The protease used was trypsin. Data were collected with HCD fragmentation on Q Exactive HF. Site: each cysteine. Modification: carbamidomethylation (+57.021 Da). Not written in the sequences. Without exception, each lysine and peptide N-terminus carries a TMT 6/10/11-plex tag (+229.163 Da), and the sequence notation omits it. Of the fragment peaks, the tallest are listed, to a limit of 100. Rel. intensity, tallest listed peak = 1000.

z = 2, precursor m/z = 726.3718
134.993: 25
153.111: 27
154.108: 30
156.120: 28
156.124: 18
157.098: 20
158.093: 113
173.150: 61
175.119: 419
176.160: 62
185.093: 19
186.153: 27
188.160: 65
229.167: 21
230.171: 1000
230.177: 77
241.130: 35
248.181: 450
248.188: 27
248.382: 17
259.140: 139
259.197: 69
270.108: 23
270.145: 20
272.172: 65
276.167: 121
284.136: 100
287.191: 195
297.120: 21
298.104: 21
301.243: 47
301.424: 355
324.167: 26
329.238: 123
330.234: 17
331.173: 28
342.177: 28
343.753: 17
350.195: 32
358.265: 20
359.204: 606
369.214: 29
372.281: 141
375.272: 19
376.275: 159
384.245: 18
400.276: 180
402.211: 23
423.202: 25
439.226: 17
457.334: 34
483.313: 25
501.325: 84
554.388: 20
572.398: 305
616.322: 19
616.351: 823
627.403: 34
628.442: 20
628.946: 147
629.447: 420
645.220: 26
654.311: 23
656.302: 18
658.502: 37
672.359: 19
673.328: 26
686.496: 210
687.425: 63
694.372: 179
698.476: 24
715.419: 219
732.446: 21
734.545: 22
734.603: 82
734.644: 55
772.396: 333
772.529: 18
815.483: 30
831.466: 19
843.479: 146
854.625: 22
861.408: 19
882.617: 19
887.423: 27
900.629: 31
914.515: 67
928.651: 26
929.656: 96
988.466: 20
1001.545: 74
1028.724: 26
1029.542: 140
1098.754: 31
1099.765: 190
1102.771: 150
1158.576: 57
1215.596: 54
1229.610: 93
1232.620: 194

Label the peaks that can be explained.
175.12 (y1 +R), 276.17 (y2 +T), 423.20 (y3 +M(+15.99)), 287.19 (b1 +G), 400.28 (b2 +L), 501.33 (b3 +T), 616.35 (b4 +D), 715.42 (b5 +V), 843.48 (b6 +Q), 914.52 (b7 +A), 1029.54 (b8 +D), 158.09 (y1-17), 259.14 (y2-17), 359.20 (y3-64), 673.33 (y6-64), 772.40 (y7-64), 887.42 (y8-64), 988.47 (y9-64), 483.31 (b3-18), 1158.58 (b9-18), 259.20 (a1), 372.28 (a2), 687.43 (a5), 815.48 (a6), 1001.55 (a8), 694.37 (p-64^2), 230.17 (intact tag)

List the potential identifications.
{"GLTDVQADM(+15.99)TR": "confident"}